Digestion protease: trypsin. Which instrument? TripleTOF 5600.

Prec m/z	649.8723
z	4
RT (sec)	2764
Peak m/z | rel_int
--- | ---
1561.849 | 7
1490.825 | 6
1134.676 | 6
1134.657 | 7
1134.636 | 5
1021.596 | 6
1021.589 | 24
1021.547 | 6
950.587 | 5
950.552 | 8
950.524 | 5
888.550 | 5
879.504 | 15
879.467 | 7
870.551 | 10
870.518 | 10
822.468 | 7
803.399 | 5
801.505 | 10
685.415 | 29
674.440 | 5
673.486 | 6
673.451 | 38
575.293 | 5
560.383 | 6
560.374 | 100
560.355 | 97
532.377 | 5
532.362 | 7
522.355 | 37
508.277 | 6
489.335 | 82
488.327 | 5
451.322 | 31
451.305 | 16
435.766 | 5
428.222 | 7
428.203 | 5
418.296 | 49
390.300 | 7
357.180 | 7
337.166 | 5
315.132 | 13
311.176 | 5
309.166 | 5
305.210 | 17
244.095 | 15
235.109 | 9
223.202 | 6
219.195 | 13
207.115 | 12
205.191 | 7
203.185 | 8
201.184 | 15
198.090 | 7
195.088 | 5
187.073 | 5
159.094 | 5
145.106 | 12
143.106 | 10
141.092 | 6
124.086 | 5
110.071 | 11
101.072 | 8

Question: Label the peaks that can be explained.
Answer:
y1	451.322
y2	522.355
y3	685.415
y4	822.468
y5	879.504
y6	950.524
y7	1021.589
y8	1134.657
y11	1490.825
y12	1561.849
b1	418.296
b2	489.335
b3	560.374
b4	673.451
b5	801.505
b6	888.550
b6-H2O	870.551
a1	390.300
a3	532.377
AD internal	187.073
GH internal	195.088
SF internal	235.109
DQ internal	244.095
ADQ internal	315.132
Q immonium	101.072
H immonium	110.071
intact tag	305.210

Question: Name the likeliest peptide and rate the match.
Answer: {"[iTRAQ8plex]-IAALQSFADQLIAAGHYAK[iTRAQ8plex]": "near certain, 99%"}

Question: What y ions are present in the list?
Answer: y1, y2, y3, y4, y5, y6, y7, y8, y11 and y12.